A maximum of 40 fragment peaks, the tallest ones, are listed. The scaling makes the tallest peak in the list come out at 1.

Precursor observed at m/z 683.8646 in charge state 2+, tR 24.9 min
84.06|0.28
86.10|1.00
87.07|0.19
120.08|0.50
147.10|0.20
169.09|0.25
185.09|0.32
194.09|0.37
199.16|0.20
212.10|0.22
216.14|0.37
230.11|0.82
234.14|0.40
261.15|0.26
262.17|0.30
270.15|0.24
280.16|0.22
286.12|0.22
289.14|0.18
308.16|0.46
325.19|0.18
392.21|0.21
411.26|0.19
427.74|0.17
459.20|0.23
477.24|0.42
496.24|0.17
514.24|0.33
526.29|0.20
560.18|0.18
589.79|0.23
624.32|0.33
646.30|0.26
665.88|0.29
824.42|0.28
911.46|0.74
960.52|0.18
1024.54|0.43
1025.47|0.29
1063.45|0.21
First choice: QTIISSLFGGESK
How sure: firm
Modified residues: none
Monoisotopic mass: 1365.7140 Da
Peak identities: 86.10 (immonium L/I), 230.11 (b2), 911.46 (y9), 120.08 (immonium F), 1024.54 (y10), 477.24 (y5), 234.14 (y2), 216.14 (y2-18), 624.32 (y6), 824.42 (y8), 212.10 (b2-18), 526.29 (b5-17), 325.19 (b3-18)

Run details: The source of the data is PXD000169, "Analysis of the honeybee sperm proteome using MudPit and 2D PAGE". The analysed material came from Apis mellifera. Enzyme: trypsin.